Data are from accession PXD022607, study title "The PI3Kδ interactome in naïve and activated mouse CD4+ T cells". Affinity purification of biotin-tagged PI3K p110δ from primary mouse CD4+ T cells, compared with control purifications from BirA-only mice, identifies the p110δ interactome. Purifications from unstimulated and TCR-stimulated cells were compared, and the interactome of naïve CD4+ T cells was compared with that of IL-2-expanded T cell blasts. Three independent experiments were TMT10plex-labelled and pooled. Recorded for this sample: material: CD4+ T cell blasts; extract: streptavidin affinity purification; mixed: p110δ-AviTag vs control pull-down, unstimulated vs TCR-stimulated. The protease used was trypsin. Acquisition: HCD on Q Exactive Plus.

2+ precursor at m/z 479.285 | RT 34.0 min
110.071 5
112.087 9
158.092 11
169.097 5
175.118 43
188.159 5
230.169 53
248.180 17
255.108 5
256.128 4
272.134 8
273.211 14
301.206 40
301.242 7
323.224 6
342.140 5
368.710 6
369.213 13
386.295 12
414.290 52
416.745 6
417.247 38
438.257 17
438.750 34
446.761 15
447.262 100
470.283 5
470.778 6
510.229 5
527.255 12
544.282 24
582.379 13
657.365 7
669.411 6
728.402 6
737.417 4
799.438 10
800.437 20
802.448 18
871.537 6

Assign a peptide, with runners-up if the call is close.
[TMT6plex]-AIPASNR
Chance of being right: 0.99

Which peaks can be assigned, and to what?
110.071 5 none
112.087 9 Imm-R-NH3
158.092 11 y1-NH3
169.097 5 none
175.118 43 y1
188.159 5 none
230.169 53 tag ion
248.180 17 none
255.108 5 none
256.128 4 int(PAS)
272.134 8 y2-NH3
273.211 14 a1
301.206 40 b1
301.242 7 none
323.224 6 none
342.140 5 none
368.710 6 none
369.213 13 int(IPAS)
386.295 12 a2
414.290 52 b2
416.745 6 none
417.247 38 none
438.257 17 none
438.750 34 none
446.761 15 none
447.262 100 none
470.283 5 p-H2O^2
470.778 6 p-NH3^2
510.229 5 none
527.255 12 y5-NH3
544.282 24 y5
582.379 13 b4
657.365 7 y6
669.411 6 b5
728.402 6 none
737.417 4 none
799.438 10 none
800.437 20 none
802.448 18 none
871.537 6 none

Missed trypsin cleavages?
It has none.